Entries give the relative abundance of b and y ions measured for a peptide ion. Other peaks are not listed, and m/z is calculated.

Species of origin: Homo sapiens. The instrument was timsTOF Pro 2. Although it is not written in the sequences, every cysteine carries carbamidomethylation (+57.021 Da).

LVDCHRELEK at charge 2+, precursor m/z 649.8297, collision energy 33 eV
276.155 ; intensité 76 y2
674.383 ; intensité 100 y5
910.420 ; intensité 53 b7
1023.504 ; intensité 27 b8
1086.500 ; intensité 63 y8
1152.547 ; intensité 36 b9

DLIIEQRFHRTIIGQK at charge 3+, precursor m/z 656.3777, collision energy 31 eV
229.118 ; intensité 25 b2
332.193 ; intensité 46 y3
342.202 ; intensité 38 b3
445.277 ; intensité 60 y4
455.286 ; intensité 38 b4
550.322 ; intensité 62 y9++
692.402 ; intensité 100 y11++
756.923 ; intensité 55 y12++
813.465 ; intensité 65 y13++
818.470 ; intensité 55 b13++
846.981 ; intensité 86 b14++
868.489 ; intensité 41 b7
870.007 ; intensité 38 y14++
911.010 ; intensité 38 b15++
1015.557 ; intensité 21 b8
1099.637 ; intensité 44 y9

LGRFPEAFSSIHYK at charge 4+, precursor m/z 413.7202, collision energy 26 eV
224.121 ; intensité 99 y3++
310.176 ; intensité 93 y2
327.214 ; intensité 56 b3
459.745 ; intensité 100 b8++
474.282 ; intensité 54 b4
560.319 ; intensité 66 y4
647.351 ; intensité 61 y5
700.378 ; intensité 65 b6
734.383 ; intensité 34 y6
881.452 ; intensité 46 y7

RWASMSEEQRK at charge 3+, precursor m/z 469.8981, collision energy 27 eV
303.214 ; intensité 42 y2
454.219 ; intensité 100 y7++
501.257 ; intensité 30 b4
533.253 ; intensité 96 y9++
560.315 ; intensité 7 y4
631.291 ; intensité 65 b10++
632.297 ; intensité 34 b5
689.358 ; intensité 27 y5
776.390 ; intensité 23 y6
848.372 ; intensité 42 b7
1105.473 ; intensité 6 b9